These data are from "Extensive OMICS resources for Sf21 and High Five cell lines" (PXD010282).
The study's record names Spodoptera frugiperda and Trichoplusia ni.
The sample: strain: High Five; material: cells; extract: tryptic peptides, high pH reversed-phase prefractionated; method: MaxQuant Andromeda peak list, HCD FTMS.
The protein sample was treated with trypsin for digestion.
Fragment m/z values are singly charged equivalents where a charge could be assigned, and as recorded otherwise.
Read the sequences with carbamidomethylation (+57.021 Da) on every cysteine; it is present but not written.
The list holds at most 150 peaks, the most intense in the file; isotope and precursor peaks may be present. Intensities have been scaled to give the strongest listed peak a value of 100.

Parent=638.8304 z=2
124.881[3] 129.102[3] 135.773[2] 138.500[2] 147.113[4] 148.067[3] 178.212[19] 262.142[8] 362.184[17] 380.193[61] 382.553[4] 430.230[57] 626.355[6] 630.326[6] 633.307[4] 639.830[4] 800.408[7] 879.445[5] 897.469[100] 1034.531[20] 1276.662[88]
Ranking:
1. ELHPSSPVPADK - confident
Modifications: none
Monoisotopic mass: 1275.6459 Da
Intensity explained: 90%
Cleavages seen: 7 of 11
Protein match: nicotinamidase (LOC113501675, A0A7E5WDC1)
Protein positions: 186-197
Organism: Trichoplusia ni
Stretches of unproven order: E1-L2, P7-V8, P9-A10
Fragment ions: [(129.102, "y1-18"), (147.113, "y1"), (262.142, "y2"), (362.184, "b3-18"), (380.193, "b3"), (430.230, "y4"), (626.355, "y6"), (630.326, "prec-17^2"), (633.307, "b6-18"), (800.408, "y8"), (897.469, "y9"), (1034.531, "y10"), (1276.662, "prec")]